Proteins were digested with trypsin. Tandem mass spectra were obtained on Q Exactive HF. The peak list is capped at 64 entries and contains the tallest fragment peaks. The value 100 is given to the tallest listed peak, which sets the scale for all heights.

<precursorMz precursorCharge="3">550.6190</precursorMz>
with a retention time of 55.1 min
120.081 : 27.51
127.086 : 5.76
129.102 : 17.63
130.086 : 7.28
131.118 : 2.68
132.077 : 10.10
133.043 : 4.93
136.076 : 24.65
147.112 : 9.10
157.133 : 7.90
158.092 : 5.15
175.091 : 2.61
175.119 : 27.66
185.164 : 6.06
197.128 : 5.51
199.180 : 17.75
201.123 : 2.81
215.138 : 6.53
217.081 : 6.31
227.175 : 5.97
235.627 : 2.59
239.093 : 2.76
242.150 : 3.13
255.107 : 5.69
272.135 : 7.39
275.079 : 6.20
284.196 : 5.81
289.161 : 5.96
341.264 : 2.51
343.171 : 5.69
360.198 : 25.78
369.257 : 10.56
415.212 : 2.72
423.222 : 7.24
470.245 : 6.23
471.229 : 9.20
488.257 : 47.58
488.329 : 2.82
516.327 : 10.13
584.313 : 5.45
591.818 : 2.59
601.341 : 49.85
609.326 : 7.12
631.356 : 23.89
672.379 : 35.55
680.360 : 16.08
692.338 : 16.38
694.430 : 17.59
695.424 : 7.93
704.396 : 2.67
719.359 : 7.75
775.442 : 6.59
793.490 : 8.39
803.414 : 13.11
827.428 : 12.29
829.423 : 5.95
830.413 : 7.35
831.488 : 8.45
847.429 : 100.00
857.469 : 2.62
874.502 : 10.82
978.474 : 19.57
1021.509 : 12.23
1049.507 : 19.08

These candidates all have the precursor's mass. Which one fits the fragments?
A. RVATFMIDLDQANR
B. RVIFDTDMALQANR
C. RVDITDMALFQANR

Option: B; peptide: RVIFDTDMALQANR.

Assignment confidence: 99%
Peak labels:
120.08  b2-NH3^2
158.09  y1-NH3
175.12  y1
217.08  int(DT)
242.15  int(LQ)
272.14  y2-NH3
289.16  y2
341.26  a3
343.17  y3-NH3
360.20  y3
369.26  b3
415.21  b7-H2O^2
470.25  y4-H2O
471.23  y4-NH3
488.26  y4
516.33  b4
584.31  y5-NH3
601.34  y5
631.36  b5
672.38  y6
803.41  y7
829.42  b7-H2O
847.43  b7
978.47  b8
1021.51  a9
1049.51  b9
Probably co-isolated: NC(cam)FASVFEK (2+, m/z 551.26): y1 147.11, b2 275.08, y3 423.22, y5 609.33, y6 680.36, y7 827.43